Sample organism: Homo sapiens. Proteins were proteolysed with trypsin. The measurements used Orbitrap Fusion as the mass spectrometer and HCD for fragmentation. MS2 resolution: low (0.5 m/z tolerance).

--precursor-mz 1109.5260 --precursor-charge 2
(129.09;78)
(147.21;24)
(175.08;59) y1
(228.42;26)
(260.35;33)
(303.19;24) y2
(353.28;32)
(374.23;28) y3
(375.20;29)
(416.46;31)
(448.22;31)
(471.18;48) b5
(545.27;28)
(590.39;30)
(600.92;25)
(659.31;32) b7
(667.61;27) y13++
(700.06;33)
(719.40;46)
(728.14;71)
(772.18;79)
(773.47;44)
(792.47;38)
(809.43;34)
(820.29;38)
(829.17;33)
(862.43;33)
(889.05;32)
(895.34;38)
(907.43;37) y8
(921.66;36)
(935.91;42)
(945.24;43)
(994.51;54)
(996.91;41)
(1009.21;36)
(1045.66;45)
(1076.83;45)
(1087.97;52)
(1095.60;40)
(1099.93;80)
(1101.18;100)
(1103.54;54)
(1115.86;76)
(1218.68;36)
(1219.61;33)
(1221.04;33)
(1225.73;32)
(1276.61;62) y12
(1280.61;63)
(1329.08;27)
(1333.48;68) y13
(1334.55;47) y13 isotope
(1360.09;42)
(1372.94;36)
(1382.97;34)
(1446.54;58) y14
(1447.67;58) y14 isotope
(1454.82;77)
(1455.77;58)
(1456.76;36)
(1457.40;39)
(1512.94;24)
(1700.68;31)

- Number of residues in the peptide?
  Number of residues: 22.

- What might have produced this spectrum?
  VKGADGMILGGPQSDSDTDAQR - secure, 99%

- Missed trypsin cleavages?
  Total missed: 1 (after K2).

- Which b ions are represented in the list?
  b5 and b7.

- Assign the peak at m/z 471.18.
  That peak, m/z 471.18, is b5: the first 5 residues (VKGAD), charge 1+.

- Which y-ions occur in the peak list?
  y1, y2, y3, y8, y12, y13 and y14.